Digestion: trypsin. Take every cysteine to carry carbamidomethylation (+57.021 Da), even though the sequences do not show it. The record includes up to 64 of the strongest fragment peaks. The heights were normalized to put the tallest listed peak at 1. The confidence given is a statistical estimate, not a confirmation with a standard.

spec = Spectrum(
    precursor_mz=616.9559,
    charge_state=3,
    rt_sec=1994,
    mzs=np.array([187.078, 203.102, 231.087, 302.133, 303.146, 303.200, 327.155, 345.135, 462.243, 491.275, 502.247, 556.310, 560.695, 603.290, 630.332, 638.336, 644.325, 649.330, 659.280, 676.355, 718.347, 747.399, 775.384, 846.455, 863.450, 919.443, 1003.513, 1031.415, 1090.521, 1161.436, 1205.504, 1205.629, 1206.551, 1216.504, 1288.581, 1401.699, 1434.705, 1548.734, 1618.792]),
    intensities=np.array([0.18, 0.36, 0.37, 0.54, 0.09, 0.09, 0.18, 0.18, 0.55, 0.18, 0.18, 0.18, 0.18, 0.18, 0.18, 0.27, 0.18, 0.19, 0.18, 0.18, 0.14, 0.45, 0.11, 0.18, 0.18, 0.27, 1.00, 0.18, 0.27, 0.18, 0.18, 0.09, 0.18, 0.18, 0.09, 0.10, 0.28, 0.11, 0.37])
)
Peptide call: TEAITQDNGGSHFSWAK (99%)
PTMs: none
Backbone bonds with an ion: 9 of 16
Measured neutral mass: 1847.846 Da
Peak annotations:
  203.102 a(2)
  302.133 b(3)
  491.275 y(4)
  603.290 y(11)^2+
  638.336 y(5)
  644.325 b(6)
  775.384 y(6)
  919.443 y(8)
  1090.521 y(10)
  1205.504 y(11)
  1434.705 y(13)
  1618.792 y(15)